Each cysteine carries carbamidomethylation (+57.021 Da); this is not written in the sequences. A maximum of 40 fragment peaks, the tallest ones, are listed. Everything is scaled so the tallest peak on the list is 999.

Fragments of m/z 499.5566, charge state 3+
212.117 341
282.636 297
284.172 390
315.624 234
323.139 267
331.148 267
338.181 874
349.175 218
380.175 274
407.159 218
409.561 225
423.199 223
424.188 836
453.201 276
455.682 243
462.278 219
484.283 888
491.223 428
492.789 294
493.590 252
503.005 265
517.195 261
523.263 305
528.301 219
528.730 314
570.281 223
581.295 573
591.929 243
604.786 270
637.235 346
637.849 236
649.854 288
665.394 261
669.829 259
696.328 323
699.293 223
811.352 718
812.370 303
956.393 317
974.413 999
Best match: HTGQVYDDKDYR (confident, 99%)
PTMs: none
Formula: C64H93N19O23
Monoisotopic mass: 1495.6692 Da
Precursor mass error: -14.1 ppm
Backbone bonds with an ion: 7 of 11
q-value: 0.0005
Peptide ends: one end was not made by the enzyme
Fragment ions: y4-NH3++ at 282.636; y2 at 338.181; b4-NH3 at 407.159; b4 at 424.188; y3 at 453.201; b5 at 523.263; y8-NH3++ at 528.730; y4 at 581.295; y5 at 696.328; y6 at 811.352; y7-H2O at 956.393; y7 at 974.413

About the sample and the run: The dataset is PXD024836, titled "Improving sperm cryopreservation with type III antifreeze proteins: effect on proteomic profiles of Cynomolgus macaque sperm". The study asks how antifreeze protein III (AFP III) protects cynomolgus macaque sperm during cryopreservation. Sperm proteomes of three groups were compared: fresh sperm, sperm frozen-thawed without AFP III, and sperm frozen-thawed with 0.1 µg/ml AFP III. Recorded for this sample: organism: Macaca fascicularis; material: sperm. Proteins were digested with trypsin. What were the spectra measured on? timsTOF Pro.